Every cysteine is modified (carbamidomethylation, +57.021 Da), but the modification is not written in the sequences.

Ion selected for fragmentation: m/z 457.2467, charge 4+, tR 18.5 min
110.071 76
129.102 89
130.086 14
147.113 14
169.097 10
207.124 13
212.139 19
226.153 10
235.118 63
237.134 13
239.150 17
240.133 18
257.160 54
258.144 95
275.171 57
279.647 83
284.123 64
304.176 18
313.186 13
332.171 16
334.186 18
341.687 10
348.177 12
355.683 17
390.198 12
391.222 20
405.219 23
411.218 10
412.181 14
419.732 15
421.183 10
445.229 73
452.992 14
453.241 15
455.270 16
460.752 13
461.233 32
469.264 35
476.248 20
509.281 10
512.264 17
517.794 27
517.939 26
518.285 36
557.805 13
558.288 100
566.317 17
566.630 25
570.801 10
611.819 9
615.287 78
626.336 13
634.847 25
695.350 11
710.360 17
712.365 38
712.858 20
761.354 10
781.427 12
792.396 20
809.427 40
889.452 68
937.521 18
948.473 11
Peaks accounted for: 147.113: y1; 275.171: y2; 390.198: y3; 461.233: y4; 558.288: y5; 279.647: y5²⁺; 695.350: y6; 348.177: y6²⁺; 792.396: y7; 889.452: y8; 445.229: y8²⁺; 611.819: y11²⁺; 566.630: y15³⁺; 226.153: b2; 313.186: b3; 419.732: b7²⁺; 937.521: b8; 469.264: b8²⁺; 517.794: b9²⁺; 566.317: b10²⁺; 634.847: b11²⁺; 517.939: b14³⁺; 129.102: y1-H2O; 130.086: y1-NH3; 257.160: y2-H2O; 258.144: y2-NH3; 212.139: b4-H2O²⁺; 411.218: b7-NH3²⁺; 460.752: b8-NH3²⁺; 509.281: b9-NH3²⁺; 557.805: b10-NH3²⁺; 626.336: b11-NH3²⁺; 452.992: parent-NH3⁴⁺; 169.097: internal PA; 207.124: internal PH-CO; 235.118: internal PH; 237.134: internal HV; 284.123: internal PAD; 332.171: internal PPH; 334.186: internal PHV; 412.181: internal PADQ; 421.183: internal HPAD; 476.248: internal PSKY; 615.287: internal PPHPAD; 710.360: internal PSKYPH; 110.071: imm(H); 453.241: parent-NH3⁴⁺ M+1
Hits: {"KPSKYPHVPPHPADQK": "99%"}
PTMs: none
Elemental formula: C84H128N24O22
Theoretical neutral mass: 1824.9635 Da
Precursor error: -3.2 ppm
Cleavages seen: 13 of 15
Taxon: Homo sapiens
Observed mass: 1824.958 Da

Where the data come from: The sample was prepared from Homo sapiens. Proteolytic enzyme: trypsin. Which fragmentation method? HCD.